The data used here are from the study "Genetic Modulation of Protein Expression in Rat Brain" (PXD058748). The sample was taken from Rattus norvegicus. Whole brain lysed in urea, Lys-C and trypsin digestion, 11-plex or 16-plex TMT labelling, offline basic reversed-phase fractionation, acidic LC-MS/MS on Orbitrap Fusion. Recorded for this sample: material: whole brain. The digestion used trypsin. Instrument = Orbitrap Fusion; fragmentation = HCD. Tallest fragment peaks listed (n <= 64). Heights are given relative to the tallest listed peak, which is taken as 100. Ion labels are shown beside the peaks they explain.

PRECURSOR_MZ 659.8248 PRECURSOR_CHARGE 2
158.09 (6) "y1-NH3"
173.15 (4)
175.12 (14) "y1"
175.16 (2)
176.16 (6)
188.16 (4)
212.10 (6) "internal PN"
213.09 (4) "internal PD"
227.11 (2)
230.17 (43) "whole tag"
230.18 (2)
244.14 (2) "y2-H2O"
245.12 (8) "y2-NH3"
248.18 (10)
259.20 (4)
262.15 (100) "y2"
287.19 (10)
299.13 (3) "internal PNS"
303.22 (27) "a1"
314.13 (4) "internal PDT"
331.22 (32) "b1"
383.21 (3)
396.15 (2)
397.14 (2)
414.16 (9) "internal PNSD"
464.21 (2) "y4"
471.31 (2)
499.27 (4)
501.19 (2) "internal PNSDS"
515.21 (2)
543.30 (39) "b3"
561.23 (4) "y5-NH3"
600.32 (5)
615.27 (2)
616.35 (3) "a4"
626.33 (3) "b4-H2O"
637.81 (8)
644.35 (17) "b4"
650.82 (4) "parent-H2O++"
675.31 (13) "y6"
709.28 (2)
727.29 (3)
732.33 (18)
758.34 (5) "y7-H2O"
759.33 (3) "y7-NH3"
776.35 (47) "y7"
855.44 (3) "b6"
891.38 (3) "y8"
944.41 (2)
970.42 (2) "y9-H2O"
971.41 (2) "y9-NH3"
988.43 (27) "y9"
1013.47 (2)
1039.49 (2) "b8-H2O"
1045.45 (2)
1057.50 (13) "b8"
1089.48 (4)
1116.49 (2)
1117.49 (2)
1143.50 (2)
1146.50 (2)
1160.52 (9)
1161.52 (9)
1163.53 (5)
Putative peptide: [+229.1629]-TPDTPNSDSR
Confidence: 99%
Modified residues: a TMT 6/10/11-plex tag on the N-terminus | Elemental formula: C50[13C]4H88N15[15N]O22 | Calculated monoisotopic mass: 1317.6364 Da | Precursor mass error: -1.0 ppm | Bond coverage: 7 of 9 | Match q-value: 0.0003 | Protein: Serine/threonine-protein kinase N2 (Pkn2, O08874) | Species: Rattus norvegicus | Precursor neutral mass: 1317.635 Da